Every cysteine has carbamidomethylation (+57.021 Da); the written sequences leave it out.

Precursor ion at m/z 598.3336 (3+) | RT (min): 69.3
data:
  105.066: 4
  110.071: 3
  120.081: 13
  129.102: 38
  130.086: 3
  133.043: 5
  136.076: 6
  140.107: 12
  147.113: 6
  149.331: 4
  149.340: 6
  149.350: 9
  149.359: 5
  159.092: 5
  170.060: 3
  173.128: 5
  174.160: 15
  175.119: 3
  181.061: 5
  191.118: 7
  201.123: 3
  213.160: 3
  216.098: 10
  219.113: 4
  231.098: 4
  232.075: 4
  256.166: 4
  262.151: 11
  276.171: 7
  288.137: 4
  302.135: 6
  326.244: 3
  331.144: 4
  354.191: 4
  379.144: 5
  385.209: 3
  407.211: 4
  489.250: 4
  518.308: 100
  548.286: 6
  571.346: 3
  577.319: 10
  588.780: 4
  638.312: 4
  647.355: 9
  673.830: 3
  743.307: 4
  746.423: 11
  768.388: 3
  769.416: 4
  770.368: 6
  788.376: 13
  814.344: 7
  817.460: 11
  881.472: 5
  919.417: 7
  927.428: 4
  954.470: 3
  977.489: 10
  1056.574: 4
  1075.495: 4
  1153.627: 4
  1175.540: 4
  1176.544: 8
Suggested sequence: AK[Propionyl]K[Propionyl]EAPPMEKPEVVK (about even, 40%)
Precursor neutral mass: 1791.979 Da
Annotated peaks:
m/z 129.102: y1-H2O
m/z 130.086: y1-NH3
m/z 147.113: y1
m/z 173.128: y3++
m/z 256.166: b2
m/z 571.346: y5
m/z 577.319: y10++
m/z 769.416: y13++
m/z 1056.574: y9
m/z 1153.627: y10

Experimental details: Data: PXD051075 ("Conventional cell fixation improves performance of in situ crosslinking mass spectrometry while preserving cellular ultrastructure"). Species in the dataset: Escherichia coli and Homo sapiens. Recorded for this sample: strain: A549; material: cells; treatment: no fixation; dose: 1 mM labeling reagent; time: 30 min labeling; medium: Ham's F-12K with 10% FBS. Cleaved with trypsin. For these measurements the instrument was Orbitrap Eclipse and fragmentation was done by HCD.